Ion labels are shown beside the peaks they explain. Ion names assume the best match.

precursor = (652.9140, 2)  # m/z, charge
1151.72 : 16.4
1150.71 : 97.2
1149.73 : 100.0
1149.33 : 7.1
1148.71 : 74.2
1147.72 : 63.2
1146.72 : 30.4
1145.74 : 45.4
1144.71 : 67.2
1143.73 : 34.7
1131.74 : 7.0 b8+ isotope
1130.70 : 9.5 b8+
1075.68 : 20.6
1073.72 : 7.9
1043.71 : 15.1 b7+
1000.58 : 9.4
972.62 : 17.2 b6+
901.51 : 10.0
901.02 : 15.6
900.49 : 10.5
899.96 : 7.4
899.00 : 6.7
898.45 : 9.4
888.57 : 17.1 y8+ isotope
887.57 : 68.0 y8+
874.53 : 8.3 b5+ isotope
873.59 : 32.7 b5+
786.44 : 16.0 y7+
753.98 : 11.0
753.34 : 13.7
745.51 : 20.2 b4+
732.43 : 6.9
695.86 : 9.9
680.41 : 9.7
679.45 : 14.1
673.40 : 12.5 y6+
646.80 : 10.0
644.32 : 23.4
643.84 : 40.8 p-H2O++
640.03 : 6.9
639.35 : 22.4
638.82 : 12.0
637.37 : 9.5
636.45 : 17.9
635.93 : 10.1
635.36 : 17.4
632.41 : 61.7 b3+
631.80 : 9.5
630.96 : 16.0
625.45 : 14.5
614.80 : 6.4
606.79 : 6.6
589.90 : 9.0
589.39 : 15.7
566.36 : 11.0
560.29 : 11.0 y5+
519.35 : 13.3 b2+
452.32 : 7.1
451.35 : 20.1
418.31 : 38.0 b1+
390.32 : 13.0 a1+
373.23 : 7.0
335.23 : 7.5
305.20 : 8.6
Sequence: [TMTpro]-LTLLQVASR - 99%
Modifications: a TMTpro tag on the N-terminus | Elemental formula: C52[13C]7H106N14[15N]2O16 | Calculated mass: 1303.8148 Da | Precursor error: -1.1 ppm | Backbone bonds with an ion: 8 of 8 | Observed mass: 1303.813 Da

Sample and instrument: Material from Homo sapiens was analysed. The sample: strain: Ramos; material: cells; extract: streptavidin enrichment of probe-labelled proteins (protein-directed ABPP); method: TMT multiplex, MS3, Orbitrap; multiplexed conditions: DMSO or competitors FWG-1A, FWG-1B, FWG-2A, FWG-2B (50 µM, 3 h) followed by alkyne probes FWG-3A, FWG-3B, FWG-4A, FWG-4B (10 µM, 1 h); fraction: 01. Digestion of the proteins employed trypsin. The experiment used CID for fragmentation. Fragment m/z values are accurate only to about 0.5.